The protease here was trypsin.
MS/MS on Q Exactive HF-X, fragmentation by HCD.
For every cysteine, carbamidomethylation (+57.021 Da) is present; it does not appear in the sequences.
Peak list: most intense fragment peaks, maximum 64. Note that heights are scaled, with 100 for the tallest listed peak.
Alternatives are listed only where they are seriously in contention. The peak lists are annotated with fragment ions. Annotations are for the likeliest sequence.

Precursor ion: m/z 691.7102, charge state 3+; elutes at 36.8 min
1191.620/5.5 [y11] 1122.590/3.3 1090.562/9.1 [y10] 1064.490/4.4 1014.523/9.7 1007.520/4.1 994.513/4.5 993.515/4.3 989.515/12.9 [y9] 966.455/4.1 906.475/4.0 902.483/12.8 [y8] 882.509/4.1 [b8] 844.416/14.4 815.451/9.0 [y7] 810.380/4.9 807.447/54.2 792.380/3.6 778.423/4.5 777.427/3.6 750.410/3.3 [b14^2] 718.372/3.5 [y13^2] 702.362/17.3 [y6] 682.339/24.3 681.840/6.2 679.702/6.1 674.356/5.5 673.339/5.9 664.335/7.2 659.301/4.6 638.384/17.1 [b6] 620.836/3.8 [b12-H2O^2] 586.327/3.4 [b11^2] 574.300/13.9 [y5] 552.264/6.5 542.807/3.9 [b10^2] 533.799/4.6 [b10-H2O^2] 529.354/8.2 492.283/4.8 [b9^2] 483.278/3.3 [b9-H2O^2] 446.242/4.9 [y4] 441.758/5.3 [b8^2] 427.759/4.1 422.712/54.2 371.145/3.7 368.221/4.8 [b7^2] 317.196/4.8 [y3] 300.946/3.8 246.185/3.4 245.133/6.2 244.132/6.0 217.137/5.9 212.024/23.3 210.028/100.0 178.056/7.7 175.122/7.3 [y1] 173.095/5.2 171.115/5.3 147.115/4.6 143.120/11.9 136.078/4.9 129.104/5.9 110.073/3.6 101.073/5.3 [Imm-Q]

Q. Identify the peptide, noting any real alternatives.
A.
1) KRNPAAPFTTSSLQQEAAR (almost certain)

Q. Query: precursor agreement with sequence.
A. The calculated value is m/z 691.6994, and the resulting error is +15.6 ppm.

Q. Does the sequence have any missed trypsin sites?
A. 2, located after K1 and R2.

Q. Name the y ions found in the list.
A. y1, y3, y4, y5, y6, y7, y8, y9, y10, y11 and y13.

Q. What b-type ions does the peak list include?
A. b6, b7, b8, b9, b10, b11 and b14.